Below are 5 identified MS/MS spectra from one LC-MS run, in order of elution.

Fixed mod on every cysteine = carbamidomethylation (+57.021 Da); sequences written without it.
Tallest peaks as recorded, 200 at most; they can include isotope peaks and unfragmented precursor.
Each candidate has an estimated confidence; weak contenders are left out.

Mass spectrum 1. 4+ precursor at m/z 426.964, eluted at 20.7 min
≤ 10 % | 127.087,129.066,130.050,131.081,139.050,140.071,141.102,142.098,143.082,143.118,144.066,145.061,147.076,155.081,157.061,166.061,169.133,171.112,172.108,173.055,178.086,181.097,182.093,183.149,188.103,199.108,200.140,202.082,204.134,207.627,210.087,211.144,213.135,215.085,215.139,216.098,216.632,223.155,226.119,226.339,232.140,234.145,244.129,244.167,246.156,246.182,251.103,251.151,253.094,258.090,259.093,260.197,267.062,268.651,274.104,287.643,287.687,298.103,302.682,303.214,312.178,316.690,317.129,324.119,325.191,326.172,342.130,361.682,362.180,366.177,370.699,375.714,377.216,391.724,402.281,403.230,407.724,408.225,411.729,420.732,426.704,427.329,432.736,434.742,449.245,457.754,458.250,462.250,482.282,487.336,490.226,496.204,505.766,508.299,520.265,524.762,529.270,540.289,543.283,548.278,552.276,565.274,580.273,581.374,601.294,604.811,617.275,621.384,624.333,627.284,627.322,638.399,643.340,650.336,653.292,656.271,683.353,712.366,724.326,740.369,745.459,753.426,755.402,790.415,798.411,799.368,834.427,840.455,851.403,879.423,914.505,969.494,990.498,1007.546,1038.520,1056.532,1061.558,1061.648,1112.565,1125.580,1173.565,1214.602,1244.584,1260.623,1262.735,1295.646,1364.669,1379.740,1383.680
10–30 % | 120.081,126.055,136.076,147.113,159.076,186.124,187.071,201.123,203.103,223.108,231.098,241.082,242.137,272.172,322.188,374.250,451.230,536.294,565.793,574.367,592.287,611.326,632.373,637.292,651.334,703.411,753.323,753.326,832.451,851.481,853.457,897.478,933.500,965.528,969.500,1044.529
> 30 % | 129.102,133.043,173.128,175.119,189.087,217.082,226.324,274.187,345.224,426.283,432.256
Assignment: SEGKKPGIGDSGCSAVR [0.99]
Peak assignments: 432.256 -> y(4) | 175.119 -> y(1) | 189.087 -> a(2) | 133.043 -> imm. C(cam) | 274.187 -> y(2) | 345.224 -> y(3) | 217.082 -> b(2) | 969.500 -> b(10) | 637.292 -> b(13)^2 | 592.287 -> y(5) | 1038.520 -> b(11)-H2O | 1056.532 -> b(11) | 548.278 -> b(12)-H2O^2 | 274.104 -> b(3) | 216.632 -> y(4)^2 | 287.643 -> y(5)-H2O^2 | 207.627 -> y(4)-H2O^2
Likely also present: NTETEESLAKR (3+, m/z 426.55): 216.098 -> b(2) | 303.214 -> y(2) | 374.250 -> y(3) | 487.336 -> y(4) | 574.367 -> y(5) | 703.411 -> y(6) | 832.451 -> y(7) | 933.500 -> y(8)

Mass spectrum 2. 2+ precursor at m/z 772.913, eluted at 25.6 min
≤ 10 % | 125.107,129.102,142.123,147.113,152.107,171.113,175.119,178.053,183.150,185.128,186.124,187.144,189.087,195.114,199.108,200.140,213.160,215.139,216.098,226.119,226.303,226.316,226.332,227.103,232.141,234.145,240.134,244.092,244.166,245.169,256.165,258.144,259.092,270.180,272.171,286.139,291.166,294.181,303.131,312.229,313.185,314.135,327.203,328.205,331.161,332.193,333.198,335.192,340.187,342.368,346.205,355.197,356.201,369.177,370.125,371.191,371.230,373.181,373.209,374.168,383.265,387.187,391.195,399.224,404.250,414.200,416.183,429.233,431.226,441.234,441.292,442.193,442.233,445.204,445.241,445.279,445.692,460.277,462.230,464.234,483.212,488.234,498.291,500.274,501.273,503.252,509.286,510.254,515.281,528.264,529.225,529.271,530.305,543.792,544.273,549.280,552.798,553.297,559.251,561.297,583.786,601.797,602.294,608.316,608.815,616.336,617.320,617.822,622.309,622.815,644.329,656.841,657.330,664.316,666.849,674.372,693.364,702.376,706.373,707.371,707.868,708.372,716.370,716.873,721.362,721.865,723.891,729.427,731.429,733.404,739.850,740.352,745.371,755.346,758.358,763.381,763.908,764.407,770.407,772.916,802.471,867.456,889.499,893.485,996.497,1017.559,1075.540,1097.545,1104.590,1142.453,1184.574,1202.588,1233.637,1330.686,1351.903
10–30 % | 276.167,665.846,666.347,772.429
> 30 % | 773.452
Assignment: LTPESQSKPLETSK [0.99]
Peak assignments: 665.846 -> y(12)^2 | 666.347 -> y(12)^2+i | 674.372 -> y(6) | 1330.686 -> y(12) | 1104.590 -> y(10) | 129.102 -> y(1)-H2O | 227.103 -> internal-PE | 187.144 -> a(2) | 552.798 -> y(10)^2 | 657.330 -> y(12)-NH3^2 | 199.108 -> internal-TP | 889.499 -> y(8) | 716.370 -> y(13)^2 | 215.139 -> b(2) | 234.145 -> y(2) | 656.841 -> y(12)-H2O^2 | 335.192 -> y(3) | 147.113 -> y(1) | 716.873 -> y(13)^2+i | 617.320 -> y(11)^2 | 772.916 -> precursor^2 | 314.135 -> internal-PES | 1233.637 -> y(11) | 802.471 -> y(7) | 442.193 -> internal-PESQ | 666.849 -> y(12)^2+2i | 763.908 -> precursor-H2O^2 | 1017.559 -> y(9) | 553.297 -> y(10)^2+i | 529.225 -> internal-PESQS | 617.822 -> y(11)^2+i | 464.234 -> y(4) | 216.098 -> internal-SQ | 764.407 -> precursor-H2O^2+i | 608.815 -> y(11)-H2O^2+i | 340.187 -> internal-PLE | 608.316 -> y(11)-H2O^2 | 543.792 -> y(10)-H2O^2 | 510.254 -> b(5)-H2O | 441.234 -> b(4) | 528.264 -> b(5) | 708.372 -> y(13)-H2O^2+2i | 294.181 -> b(3)-H2O | 707.868 -> y(13)-H2O^2+i | 707.371 -> y(13)-H2O^2 | 431.226 -> internal-SQSK | 500.274 -> y(9)-H2O^2 | 171.113 -> internal-TP-CO | 313.185 -> internal-SKP | 303.131 -> internal-SQS | 509.286 -> y(9)^2 | 189.087 -> internal-TS

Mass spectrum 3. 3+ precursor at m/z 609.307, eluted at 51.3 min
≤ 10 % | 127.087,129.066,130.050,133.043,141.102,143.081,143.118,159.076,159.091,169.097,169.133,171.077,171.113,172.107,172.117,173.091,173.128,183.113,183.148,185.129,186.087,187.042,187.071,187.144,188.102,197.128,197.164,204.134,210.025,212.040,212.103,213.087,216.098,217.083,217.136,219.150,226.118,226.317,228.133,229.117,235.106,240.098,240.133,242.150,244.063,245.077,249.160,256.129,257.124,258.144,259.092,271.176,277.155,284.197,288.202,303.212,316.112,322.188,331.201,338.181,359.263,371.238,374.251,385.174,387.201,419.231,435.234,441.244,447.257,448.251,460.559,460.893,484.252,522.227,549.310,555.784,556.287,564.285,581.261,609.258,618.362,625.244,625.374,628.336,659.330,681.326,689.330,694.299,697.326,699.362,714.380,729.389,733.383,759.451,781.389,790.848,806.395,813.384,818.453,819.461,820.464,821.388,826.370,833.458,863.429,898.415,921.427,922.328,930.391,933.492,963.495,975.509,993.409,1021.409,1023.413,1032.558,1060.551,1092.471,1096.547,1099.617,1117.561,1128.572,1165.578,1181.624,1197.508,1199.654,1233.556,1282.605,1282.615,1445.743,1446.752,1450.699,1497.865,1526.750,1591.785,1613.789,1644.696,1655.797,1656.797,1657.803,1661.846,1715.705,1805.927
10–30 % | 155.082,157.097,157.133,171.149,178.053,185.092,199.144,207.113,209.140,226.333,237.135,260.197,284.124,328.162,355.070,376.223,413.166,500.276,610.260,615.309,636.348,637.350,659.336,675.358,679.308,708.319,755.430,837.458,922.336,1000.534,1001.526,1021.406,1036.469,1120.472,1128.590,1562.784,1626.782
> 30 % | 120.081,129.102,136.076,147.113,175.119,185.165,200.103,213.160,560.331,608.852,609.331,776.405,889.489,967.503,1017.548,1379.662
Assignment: VLYAPGEEPDHCVVIK [0.99]
Peak assignments: 185.165 -> a(2) | 136.076 -> imm. Y | 129.102 -> y(1)-H2O | 1379.662 -> y(12) | 147.113 -> y(1) | 213.160 -> b(2) | 967.503 -> y(8) | 413.166 -> internal-PGEE | 260.197 -> y(2) | 284.124 -> internal-PGE | 376.223 -> b(3) | 755.430 -> y(6) | 1282.605 -> y(11) | 1450.699 -> y(13) | 226.118 -> internal-APG | 618.362 -> y(5) | 484.252 -> y(8)^2 | 681.326 -> y(12)-H2O^2 | 1096.547 -> y(9) | 625.244 -> internal-PGEEPD | 447.257 -> b(4) | 359.263 -> y(3) | 133.043 -> imm. C(cam) | 316.112 -> internal-GEE
Likely also present: MIDMHPQLNVHGPPHTLQPDR (4+, m/z 609.05): 175.119 -> y(1) | 387.201 -> y(3) | 729.389 -> y(6) | 963.495 -> y(8) | 1060.551 -> y(9)

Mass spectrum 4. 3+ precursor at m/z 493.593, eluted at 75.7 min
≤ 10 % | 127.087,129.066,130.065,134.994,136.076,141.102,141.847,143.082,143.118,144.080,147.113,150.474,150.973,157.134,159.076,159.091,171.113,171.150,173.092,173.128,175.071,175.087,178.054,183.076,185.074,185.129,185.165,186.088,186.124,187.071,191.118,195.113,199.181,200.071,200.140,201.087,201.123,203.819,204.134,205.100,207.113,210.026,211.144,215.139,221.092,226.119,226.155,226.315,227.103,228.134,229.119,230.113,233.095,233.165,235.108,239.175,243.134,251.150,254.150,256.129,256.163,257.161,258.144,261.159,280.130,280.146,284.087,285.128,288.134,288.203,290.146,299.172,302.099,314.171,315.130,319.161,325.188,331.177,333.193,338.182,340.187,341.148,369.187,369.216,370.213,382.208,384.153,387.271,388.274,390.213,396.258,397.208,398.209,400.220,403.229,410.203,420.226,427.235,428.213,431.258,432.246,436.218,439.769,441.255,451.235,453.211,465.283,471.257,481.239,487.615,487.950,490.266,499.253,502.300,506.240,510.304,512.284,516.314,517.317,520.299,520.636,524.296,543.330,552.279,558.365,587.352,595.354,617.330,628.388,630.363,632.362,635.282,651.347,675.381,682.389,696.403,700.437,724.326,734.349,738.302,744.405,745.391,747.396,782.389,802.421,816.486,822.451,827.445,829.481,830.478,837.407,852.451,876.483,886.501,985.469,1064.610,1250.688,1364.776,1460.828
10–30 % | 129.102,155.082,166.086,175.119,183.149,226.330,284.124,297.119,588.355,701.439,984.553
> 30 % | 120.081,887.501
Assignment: EANLAASFGKPINF [0.99]
Peak assignments: 120.081 -> imm. F | 297.119 -> b(3)-H2O | 166.086 -> y(1) | 315.130 -> b(3) | 410.203 -> b(4)-H2O | 490.266 -> y(4) | 675.381 -> y(6) | 552.279 -> b(6)-H2O | 183.076 -> b(2)-H2O | 325.188 -> internal-PIN | 173.092 -> a(2) | 280.130 -> y(2) | 201.087 -> b(2) | 481.239 -> b(5)-H2O | 428.213 -> b(4) | 299.172 -> internal-ANL | 333.193 -> internal-FGK | 499.253 -> b(5) | 420.226 -> internal-SFGK | 230.113 -> internal-AAS | 396.258 -> internal-GKPI | 471.257 -> a(5) | 822.451 -> y(7) | 400.220 -> a(4) | 256.163 -> internal-LAA

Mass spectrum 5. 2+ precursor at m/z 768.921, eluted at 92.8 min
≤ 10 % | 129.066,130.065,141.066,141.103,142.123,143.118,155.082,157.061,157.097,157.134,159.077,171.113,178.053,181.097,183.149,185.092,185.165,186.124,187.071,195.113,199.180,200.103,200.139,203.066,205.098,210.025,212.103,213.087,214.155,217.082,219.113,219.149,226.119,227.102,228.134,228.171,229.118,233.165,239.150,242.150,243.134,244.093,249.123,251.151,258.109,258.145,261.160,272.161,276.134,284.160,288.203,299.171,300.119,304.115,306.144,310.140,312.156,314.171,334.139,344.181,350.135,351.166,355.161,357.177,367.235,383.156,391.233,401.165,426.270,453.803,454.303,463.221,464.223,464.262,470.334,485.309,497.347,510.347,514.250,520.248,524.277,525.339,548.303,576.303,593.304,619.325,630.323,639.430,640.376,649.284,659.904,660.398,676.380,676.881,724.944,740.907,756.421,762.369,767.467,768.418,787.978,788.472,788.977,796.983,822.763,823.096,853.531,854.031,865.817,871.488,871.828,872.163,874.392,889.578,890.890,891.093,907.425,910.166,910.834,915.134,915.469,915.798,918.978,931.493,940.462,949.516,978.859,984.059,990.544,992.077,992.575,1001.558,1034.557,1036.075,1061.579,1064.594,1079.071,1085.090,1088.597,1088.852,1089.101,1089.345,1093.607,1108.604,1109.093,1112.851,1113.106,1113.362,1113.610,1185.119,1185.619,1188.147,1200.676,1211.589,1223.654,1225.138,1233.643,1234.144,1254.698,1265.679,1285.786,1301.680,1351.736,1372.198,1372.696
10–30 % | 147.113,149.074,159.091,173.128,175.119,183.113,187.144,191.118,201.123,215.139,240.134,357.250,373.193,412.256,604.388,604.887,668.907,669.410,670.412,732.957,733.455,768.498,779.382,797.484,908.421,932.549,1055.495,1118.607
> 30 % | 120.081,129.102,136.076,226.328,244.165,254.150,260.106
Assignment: LSAFGEYVAEILPK [0.99]
Peak assignments: 129.102 -> y(1)-H2O | 120.081 -> imm. F | 244.165 -> y(2) | 136.076 -> imm. Y | 254.150 -> b(3)-H2O | 183.113 -> b(2)-H2O | 201.123 -> b(2) | 1118.607 -> y(10) | 357.250 -> y(3) | 670.412 -> y(6) | 932.549 -> y(8) | 173.128 -> a(2) | 147.113 -> y(1) | 470.334 -> y(4) | 1265.679 -> y(11) | 272.161 -> b(3) | 334.139 -> internal-FGE | 463.221 -> internal-EYVA | 1061.579 -> y(9) | 276.134 -> internal-AFG | 306.144 -> internal-SAF | 350.135 -> internal-GEY | 314.171 -> internal-AEI

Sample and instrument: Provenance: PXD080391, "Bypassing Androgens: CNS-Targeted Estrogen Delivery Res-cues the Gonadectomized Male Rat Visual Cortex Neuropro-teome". The biological source of the sample is Rattus norvegicus. Digestion enzyme: trypsin. Acquired on Orbitrap Exploris 480.